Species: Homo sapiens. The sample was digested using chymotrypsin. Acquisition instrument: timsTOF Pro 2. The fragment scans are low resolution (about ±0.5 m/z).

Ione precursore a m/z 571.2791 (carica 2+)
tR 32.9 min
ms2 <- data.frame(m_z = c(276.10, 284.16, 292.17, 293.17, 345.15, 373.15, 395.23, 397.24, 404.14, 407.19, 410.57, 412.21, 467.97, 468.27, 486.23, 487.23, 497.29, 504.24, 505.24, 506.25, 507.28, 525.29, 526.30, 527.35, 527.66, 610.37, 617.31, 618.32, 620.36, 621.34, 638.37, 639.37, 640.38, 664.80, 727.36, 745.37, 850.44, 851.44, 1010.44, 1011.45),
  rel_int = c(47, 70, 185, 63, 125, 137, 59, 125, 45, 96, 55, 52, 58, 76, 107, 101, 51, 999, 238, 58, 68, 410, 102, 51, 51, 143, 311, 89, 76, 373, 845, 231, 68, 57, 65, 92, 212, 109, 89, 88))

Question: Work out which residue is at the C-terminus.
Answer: Leucine or isoleucine, symbol L/I.

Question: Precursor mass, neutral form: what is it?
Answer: 1140.544 Da, i.e. (m/z − 1.00728) × 2.

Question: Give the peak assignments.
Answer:
292.17: y2
397.24: b4
407.19: y3
486.23: y4-H2O
497.29: a5
504.24: y4
505.24: y4 M+1
507.28: b5-H2O
525.29: b5
526.30: b5 M+1
610.37: a6
617.31: y5
618.32: y5 M+1
620.36: b6-H2O
621.34: b6-NH3
638.37: b6
639.37: b6 M+1
727.36: y6-H2O
745.37: y6
850.44: b8
851.44: b8 M+1
1010.44: b9

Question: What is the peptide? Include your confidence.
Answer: LGPEQLPDC[Carbamidomethyl]L (99%)

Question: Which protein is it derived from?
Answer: Malate dehydrogenase, mitochondrial (MDH2, P40926), residues 81 to 90.